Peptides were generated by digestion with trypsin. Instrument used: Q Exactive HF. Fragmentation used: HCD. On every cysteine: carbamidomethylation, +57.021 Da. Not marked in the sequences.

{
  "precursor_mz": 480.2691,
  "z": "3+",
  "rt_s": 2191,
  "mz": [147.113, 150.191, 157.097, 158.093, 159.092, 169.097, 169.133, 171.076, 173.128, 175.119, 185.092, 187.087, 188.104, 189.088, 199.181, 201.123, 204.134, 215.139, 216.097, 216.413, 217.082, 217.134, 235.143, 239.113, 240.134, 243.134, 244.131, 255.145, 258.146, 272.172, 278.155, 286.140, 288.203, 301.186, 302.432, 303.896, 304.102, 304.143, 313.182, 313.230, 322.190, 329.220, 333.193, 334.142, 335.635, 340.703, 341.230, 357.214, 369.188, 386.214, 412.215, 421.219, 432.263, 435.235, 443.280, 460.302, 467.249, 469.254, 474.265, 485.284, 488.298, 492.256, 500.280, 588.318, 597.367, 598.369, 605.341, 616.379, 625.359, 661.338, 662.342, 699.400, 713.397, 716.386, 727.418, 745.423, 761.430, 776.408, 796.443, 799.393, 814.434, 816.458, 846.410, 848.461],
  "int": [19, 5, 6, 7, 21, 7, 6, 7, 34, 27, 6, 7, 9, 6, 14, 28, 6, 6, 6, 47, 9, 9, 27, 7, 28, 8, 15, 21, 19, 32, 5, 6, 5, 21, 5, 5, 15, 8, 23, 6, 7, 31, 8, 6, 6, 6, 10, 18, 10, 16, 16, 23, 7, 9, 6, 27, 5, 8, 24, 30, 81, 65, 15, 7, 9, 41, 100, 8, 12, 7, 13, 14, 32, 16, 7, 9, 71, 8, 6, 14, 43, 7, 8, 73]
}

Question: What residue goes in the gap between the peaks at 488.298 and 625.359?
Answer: A gap of 137.061 fits histidine (H), residue mass 137.059.

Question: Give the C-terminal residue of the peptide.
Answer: Arginine, symbol R.

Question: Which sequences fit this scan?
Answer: RALFHTDLVNPR 0.99

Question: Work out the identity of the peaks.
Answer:
y1-NH3: 158.09
y1: 175.12
y2-NH3: 255.15
y2: 272.17
b5(2+): 313.18
b3: 341.23
y3-NH3: 369.19
y3: 386.21
b7-H2O(2+): 412.22
b7(2+): 421.22
a4: 460.30
y8-H2O(2+): 467.25
b8-NH3(2+): 469.25
p-H2O(3+): 474.27
y4: 485.28
b4: 488.30
a5: 597.37
y5: 598.37
b5: 625.36
y6: 713.40
y7: 814.43